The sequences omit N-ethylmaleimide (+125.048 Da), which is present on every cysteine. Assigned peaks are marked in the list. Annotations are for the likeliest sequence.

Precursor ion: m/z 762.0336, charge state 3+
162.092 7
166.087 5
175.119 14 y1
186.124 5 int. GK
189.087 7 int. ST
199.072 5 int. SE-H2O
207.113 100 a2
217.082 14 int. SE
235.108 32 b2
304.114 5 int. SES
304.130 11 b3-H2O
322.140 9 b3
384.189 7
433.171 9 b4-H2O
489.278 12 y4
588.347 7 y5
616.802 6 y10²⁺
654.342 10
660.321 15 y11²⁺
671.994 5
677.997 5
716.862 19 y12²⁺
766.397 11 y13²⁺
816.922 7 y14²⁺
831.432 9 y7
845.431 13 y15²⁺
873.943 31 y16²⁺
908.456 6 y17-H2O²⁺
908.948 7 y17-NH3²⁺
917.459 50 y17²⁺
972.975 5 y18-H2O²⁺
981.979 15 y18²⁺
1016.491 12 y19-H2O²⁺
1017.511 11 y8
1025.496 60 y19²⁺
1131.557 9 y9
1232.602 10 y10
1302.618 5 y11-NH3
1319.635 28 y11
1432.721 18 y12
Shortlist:
1. SFSESGGTVLSTNWNEVGKER 0.99
Modifications: none
Calculated monoisotopic mass: 2283.0768 Da
Precursor mass error: +1.0 ppm
Intensity explained: 94%
Backbone bonds with an ion: 16 of 20
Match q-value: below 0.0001
Order taken from the database: S1-F2, N15-E16, G18-E20

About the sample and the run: The sample was sourced from Drosophila melanogaster. Sample details: strain: S2R+; material: cells; genotype: control knockdown (lacZ dsRNA). Proteins were proteolysed with trypsin. Acquisition: HCD on Q Exactive Plus.